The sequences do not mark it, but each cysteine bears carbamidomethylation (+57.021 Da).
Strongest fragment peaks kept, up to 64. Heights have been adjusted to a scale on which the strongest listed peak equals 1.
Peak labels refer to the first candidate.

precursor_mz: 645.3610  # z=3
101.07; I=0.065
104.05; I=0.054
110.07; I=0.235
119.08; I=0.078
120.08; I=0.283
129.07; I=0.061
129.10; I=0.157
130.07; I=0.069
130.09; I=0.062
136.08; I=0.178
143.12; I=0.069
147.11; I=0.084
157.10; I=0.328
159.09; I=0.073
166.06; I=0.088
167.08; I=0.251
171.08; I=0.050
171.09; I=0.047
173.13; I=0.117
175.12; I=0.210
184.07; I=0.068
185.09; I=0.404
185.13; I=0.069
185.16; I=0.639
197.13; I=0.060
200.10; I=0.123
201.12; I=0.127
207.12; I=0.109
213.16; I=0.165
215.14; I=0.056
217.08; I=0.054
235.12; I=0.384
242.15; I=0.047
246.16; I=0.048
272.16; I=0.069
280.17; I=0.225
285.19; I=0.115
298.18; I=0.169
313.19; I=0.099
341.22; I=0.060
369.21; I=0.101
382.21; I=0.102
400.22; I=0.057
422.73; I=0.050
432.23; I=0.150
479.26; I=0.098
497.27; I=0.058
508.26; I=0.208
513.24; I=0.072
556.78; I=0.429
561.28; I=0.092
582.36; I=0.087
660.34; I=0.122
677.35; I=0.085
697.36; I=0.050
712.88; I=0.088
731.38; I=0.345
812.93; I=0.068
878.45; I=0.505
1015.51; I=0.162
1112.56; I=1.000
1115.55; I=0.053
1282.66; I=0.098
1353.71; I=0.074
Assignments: 1112.56 (y9), 185.16 (a2), 878.45 (y7), 556.78 (y9^2), 185.09 (int PS), 235.12 (int PH), 731.38 (y6), 157.10 (int PS-CO), 120.08 (immonium F), 167.08 (int PS-H2O), 110.07 (immonium H), 280.17 (int PSL-H2O), 175.12 (y1), 508.26 (y8^2), 298.18 (int PSL), 213.16 (b2), 1015.51 (y8), 432.23 (y3), 201.12 (int SL), 200.10 (int AAG), 660.34 (y5), 173.13 (int SL-CO), 207.12 (int PH-CO), 369.21 (int PSLA), 313.19 (int LAAG), 1282.66 (y11), 561.28 (y4), 712.88 (y13^2), 677.35 (y12^2), 1353.71 (y12), 159.09 (immonium W), 185.13 (int LA), 272.16 (int SLA), 812.93 (y15^2), 101.07 (int AG-CO), 129.07 (int AG), 197.13 (int VP), 497.27 (int PSLAAG), 246.16 (y2), 242.15 (int AGL)
First choice: LVPSLAAGLPHFAVEWAR
Probability correct: 0.99
Close rivals: -
Modifications: none; Molecular formula: C92H140N24O22; Calculated mass: 1933.0574 Da; Mass error: +1.9 ppm; Intensity explained: 81%; Backbone bonds with an ion: 14 of 17; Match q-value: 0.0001; Source protein: Glycogen debranching enzyme (NCU00743, Q7SED5); Residues the ladder does not order: L1-V2, S4-L5, G8-L9

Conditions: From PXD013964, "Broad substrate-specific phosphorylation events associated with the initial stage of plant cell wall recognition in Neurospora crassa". Taxon: Neurospora crassa. Protease: trypsin. The instrument used was Q Exactive.